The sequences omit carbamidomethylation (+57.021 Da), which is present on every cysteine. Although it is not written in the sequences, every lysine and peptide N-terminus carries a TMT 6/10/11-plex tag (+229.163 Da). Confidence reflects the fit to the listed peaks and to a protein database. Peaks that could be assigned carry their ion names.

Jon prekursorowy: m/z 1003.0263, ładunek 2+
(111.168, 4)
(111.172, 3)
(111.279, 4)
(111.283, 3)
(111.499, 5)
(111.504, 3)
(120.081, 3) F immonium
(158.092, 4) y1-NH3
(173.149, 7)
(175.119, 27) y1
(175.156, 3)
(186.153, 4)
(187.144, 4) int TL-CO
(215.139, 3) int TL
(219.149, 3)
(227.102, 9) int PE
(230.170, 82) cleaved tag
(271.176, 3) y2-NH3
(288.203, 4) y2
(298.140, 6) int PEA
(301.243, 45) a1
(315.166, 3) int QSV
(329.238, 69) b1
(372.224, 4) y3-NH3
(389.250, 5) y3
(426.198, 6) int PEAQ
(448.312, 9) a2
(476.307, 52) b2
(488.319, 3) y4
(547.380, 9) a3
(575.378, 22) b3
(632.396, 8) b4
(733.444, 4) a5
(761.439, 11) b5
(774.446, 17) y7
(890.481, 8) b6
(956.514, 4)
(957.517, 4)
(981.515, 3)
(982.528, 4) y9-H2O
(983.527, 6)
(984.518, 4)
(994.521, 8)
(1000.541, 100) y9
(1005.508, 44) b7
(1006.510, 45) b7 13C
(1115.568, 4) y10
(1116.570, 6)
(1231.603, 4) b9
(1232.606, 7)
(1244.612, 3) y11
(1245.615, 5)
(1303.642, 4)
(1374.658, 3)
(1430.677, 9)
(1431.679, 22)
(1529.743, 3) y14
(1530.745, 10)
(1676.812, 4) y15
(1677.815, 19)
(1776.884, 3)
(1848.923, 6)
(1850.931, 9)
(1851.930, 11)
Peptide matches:
1. VFVGEEDPEAQSVTLR 0.99
Modified residues: only the fixed ones | Chemical formula: C85[13C]4H142N21[15N]O30 | Monoisotopic mass: 2004.0367 Da | Matched intensity: 77% | Cleavages seen: 12 of 15 | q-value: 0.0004 | From protein: FERM domain containing kindlin 3 (Fermt3, B2GVB9) | Location: 20-35 | Neutral mass: 2004.038 Da | Order not fixed by the main ion series: P8-E9, A10-S12

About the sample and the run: Derived from Rattus norvegicus. The protease used was trypsin. The instrument in this experiment was Q Exactive; ions were fragmented by HCD.